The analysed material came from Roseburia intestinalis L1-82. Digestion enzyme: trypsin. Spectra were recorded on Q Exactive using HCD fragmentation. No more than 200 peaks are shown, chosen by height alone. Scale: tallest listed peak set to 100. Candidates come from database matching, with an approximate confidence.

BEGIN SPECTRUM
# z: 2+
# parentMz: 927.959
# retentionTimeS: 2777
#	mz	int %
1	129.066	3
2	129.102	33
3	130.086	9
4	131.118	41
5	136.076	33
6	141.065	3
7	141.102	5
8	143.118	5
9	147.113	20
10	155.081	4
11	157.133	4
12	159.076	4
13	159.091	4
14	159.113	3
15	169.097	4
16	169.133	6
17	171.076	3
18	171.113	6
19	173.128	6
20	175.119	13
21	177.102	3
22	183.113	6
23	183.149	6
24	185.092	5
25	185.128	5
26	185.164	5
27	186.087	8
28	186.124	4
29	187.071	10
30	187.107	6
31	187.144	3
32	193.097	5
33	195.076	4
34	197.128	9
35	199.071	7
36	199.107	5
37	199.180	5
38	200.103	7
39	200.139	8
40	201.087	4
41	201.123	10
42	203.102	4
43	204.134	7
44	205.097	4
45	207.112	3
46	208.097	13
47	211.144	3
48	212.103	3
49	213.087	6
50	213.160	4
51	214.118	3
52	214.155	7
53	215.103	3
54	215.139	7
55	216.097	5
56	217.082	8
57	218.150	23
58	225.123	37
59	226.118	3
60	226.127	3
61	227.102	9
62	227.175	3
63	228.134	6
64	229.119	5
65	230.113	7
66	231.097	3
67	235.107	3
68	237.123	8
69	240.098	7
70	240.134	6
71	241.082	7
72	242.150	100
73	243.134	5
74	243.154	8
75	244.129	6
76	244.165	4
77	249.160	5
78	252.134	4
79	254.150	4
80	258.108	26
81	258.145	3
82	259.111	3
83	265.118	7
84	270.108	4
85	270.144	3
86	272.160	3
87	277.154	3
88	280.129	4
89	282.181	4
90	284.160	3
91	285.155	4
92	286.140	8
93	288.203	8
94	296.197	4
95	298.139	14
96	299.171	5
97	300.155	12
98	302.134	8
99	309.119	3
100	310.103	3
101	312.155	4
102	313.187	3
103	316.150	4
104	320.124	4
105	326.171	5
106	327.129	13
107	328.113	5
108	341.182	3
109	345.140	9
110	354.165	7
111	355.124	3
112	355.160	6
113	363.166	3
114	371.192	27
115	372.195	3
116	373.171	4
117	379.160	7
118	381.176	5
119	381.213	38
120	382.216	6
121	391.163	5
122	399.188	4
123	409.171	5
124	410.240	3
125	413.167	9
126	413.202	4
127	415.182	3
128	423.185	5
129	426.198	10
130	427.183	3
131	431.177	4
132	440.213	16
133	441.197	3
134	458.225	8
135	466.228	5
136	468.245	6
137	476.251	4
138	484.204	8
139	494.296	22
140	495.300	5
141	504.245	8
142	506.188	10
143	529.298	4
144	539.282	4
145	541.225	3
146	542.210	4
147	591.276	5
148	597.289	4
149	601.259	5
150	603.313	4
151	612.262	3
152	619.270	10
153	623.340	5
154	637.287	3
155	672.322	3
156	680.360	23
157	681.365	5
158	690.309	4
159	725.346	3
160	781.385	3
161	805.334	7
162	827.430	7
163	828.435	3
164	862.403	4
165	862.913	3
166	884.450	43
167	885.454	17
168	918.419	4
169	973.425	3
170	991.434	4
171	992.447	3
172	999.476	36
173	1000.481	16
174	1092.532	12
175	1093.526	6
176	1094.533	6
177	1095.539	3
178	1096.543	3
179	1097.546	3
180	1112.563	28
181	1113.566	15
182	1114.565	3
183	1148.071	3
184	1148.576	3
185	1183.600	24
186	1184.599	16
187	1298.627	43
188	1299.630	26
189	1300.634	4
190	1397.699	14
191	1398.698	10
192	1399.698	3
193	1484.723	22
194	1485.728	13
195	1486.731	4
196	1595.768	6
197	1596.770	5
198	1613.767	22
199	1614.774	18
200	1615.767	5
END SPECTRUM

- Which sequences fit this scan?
  1) LQESVDALN[Deamidated]GFGEIYAK: 0.99

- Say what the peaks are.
  129.102 = y1-H2O | 130.086 = y1-NH3 | 136.076 = imm(Y) | 147.113 = y1 | 157.133 = internal AL-CO | 159.076 = internal DA-CO | 159.113 = internal SV-CO | 169.097 = internal SV-H2O | 177.102 = internal GF-CO | 185.128 = internal AL | 187.071 = internal DA | 187.107 = internal SV | 199.071 = internal ES-H2O | 200.139 = y2-H2O | 201.123 = y2-NH3 | 205.097 = internal GF | 207.112 = internal YA-CO | 214.155 = a2 | 215.103 = internal VD | 215.139 = internal EI-CO | 217.082 = internal ES | 218.150 = y2 | 225.123 = b2-NH3 | 226.127 = b2-NH3 isotope | 229.119 = internal LN[Deamidated] | 230.113 = internal QE-CO | 235.107 = internal YA | 240.098 = internal QE-H2O | 242.150 = b2 | 243.134 = internal EI | 243.154 = b2 isotope | 249.160 = internal IY-CO | 258.108 = internal QE | 259.111 = internal QE isotope | 277.154 = internal IY | 286.140 = internal VDA | 298.139 = internal ESV-H2O | 300.155 = internal DAL | 302.134 = internal SVD | 316.150 = internal ESV | 320.124 = internal N[Deamidated]GF | 327.129 = internal QES-H2O | 345.140 = internal QES | 354.165 = b3-NH3 | 371.192 = b3 | 372.195 = b3 isotope | 373.171 = internal SVDA | 381.213 = y3 | 382.216 = y3 isotope | 391.163 = internal GFGE | 415.182 = internal DALN[Deamidated] | 431.177 = internal ESVD | 440.213 = b4-H2O | 441.197 = b4-NH3 | 458.225 = b4 | 494.296 = y4 | 495.300 = y4 isotope | 539.282 = b5-H2O | 623.340 = y5 | 672.322 = b6 | 680.360 = y6 | 681.365 = y6 isotope | 725.346 = b7-H2O | 827.430 = y7 | 828.435 = y7 isotope | 884.450 = y8 | 885.454 = y8 isotope | 999.476 = y9 | 1000.481 = y9 isotope | 1112.563 = y10 | 1113.566 = y10 isotope | 1114.565 = y10 2nd isotope | 1183.600 = y11 | 1184.599 = y11 isotope | 1298.627 = y12 | 1299.630 = y12 isotope | 1300.634 = y12 2nd isotope | 1397.699 = y13 | 1398.698 = y13 isotope | 1399.698 = y13 2nd isotope | 1484.723 = y14 | 1485.728 = y14 isotope | 1486.731 = y14 2nd isotope | 1595.768 = y15-H2O | 1596.770 = y15-H2O isotope | 1613.767 = y15 | 1614.774 = y15 isotope | 1615.767 = y15 2nd isotope

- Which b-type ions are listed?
  b2, b3, b4 and b6.

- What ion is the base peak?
  The ion observed at m/z 242.150 is b2. It represents the first 2 residues (LQ), charge 1+.

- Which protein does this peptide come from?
  Carboxyl transferase domain protein (ROSINTL182_07990, C7GDI9), residues 125 to 141; the same sequence is also encoded elsewhere (other genes: 1).